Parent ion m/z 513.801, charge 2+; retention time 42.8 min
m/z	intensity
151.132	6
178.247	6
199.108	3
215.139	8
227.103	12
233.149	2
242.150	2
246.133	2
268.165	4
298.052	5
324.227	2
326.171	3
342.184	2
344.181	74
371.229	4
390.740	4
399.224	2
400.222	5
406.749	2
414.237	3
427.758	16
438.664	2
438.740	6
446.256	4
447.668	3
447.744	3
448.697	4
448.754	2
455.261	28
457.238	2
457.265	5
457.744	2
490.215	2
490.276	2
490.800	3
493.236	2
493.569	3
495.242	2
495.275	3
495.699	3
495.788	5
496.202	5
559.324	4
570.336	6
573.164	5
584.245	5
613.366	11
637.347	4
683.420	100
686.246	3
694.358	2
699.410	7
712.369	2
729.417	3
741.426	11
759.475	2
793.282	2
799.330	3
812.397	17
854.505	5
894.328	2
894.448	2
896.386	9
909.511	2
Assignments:
683.420 b6
344.181 y3
455.261 b8^2
427.758 y7^2
227.103 int(PE)
741.426 y6
613.366 y5
215.139 int(TI)
570.336 b5
854.505 y7
457.265 y4
446.256 b8-H2O^2
390.740 b7^2
268.165 b3-H2O
414.237 b4
326.171 y3-H2O
199.108 int(PE-CO)
242.150 int(IQ)
909.511 b8
Candidate: ATIQRIPEV (99%)
Modifications: none
Calculated monoisotopic mass: 1025.5869 Da
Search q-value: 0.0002
Species: Homo sapiens
Observed mass: 1025.587 Da
Residues whose order the peaks leave open: A1-T2

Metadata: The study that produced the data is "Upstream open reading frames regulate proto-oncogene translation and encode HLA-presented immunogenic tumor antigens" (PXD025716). The sample comes from Homo sapiens. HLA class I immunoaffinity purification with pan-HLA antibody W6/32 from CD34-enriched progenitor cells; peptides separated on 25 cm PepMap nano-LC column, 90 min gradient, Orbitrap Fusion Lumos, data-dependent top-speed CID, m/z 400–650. The sample: material: CD34-enriched hematopoietic progenitor cells from mobilized blood; clinical group: benign (no hematological malignancy); extract: HLA class I peptides (W6/32 immunoaffinity); method: nano-LC-MS/MS, Orbitrap Fusion Lumos, CID, positive. The peptides were measured without protease digestion. The data were collected using CID fragmentation.